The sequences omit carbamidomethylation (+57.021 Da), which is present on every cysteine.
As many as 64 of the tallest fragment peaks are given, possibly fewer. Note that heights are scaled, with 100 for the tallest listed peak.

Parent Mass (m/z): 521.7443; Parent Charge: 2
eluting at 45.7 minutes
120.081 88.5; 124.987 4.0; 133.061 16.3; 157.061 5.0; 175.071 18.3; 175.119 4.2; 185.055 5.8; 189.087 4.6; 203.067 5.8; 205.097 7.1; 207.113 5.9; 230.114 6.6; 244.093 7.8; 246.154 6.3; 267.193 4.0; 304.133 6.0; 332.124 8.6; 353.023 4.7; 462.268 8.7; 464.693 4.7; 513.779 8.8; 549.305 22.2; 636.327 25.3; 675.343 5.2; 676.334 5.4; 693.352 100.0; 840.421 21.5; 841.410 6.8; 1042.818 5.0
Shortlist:
1. DSFGSSSSLR, 0.99
Precursor mass error: +1.3 ppm; Backbone bonds with an ion: 6 of 9; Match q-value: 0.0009; Protein match: WAP domain-containing protein (BV898_09852, A0A1W0WL72); Taxon: Hypsibius exemplaris
What each peak is:
m/z 175.119: y1
m/z 462.268: y4
m/z 549.305: y5
m/z 636.327: y6
m/z 693.352: y7
m/z 840.421: y8
m/z 203.067: b2
m/z 675.343: y7-H2O
m/z 676.334: y7-NH3
m/z 185.055: b2-H2O
m/z 332.124: b3-H2O
m/z 175.071: a2
m/z 205.097: int(FG)
m/z 120.081: immonium F

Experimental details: The study's record names Ramazzottius varieornatus and Hypsibius exemplaris. Storage cells from 100 starved adults per replicate isolated in HBSS, filtered (35 µm), processed with iST kit (lysis, trypsin digestion); nanoLC C18 120 min gradient, Orbitrap Exploris 480 with FAIMS (CV -45/-60), DDA HCD. The sample: material: storage cells; treatment: starved 48 h. The sample was digested using trypsin. Run on Orbitrap Exploris 480, fragmented with HCD.